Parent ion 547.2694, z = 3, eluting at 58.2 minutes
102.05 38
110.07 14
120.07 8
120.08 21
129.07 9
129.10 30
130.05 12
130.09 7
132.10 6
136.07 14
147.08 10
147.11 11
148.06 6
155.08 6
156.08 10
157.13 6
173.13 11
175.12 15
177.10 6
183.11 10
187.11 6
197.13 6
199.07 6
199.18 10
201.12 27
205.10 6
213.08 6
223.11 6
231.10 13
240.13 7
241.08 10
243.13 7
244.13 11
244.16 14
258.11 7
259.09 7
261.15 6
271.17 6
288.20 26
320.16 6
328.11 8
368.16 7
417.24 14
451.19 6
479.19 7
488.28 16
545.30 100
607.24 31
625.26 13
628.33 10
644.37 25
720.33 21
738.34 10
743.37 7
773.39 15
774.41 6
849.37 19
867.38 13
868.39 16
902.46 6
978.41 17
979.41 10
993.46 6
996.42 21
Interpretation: ETEHQLEEVGAELR - 99%
Matched intensity: 58%
Backbone bonds with an ion: 10 of 13
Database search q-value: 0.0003
Protein match: Ketol-acid reductoisomerase (NADP(+)) (ilvC, A0ABX6J7S5)
Protein positions: 310-323
Taxon: Blautia producta
Neutral mass: 1638.786 Da
Order not shown by the fragments: E1-T2, E3-Q5
Fragment ions:
102.05 38 a1
110.07 14 imm(H)
120.07 8 ?
120.08 21 ?
129.07 9 GA internal
129.10 30 ?
130.05 12 ?
130.09 7 ?
132.10 6 ?
136.07 14 ?
147.08 10 ?
147.11 11 ?
148.06 6 ?
155.08 6 ?
156.08 10 ?
157.13 6 ?
173.13 11 ?
175.12 15 y1
177.10 6 ?
183.11 10 ?
187.11 6 ?
197.13 6 ?
199.07 6 ?
199.18 10 ?
201.12 27 ?
205.10 6 ?
213.08 6 b2-H2O
223.11 6 ?
231.10 13 b2
240.13 7 ?
241.08 10 EE-H2O internal
243.13 7 LE internal
244.13 11 ?
244.16 14 ?
258.11 7 GAE internal
259.09 7 EE internal
261.15 6 ?
271.17 6 y2-NH3
288.20 26 y2
320.16 6 ?
328.11 8 ?
368.16 7 TEH internal
417.24 14 y3
451.19 6 ?
479.19 7 b4-H2O
488.28 16 y4
545.30 100 y5
607.24 31 b5-H2O
625.26 13 b5
628.33 10 ?
644.37 25 y6
720.33 21 b6-H2O
738.34 10 b6
743.37 7 ?
773.39 15 ?
774.41 6 ?
849.37 19 b7-H2O
867.38 13 b7
868.39 16 ?
902.46 6 y8
978.41 17 b8-H2O
979.41 10 b8-NH3
993.46 6 ?
996.42 21 b8

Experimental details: Sample origin: Blautia producta ATCC 27340 = DSM 2950. These conditions combined YCFA or BHI medium, different pH values and supplements (yeast extract, short-chain fatty acids or LPS). Full proteomes and low-molecular-weight fractions (after acidic or basic depletion of large proteins) were analysed by bottom-up proteomics, and two conditions were also analysed by top-down proteomics. Sample details: strain: DSM 2950; genome: CP039126; material: cells; time: exponential phase; medium: YCFA; extract: low-molecular-weight fraction, basic depletion (ACN/TEAB). For digestion, trypsin was used. Fragmentation = HCD.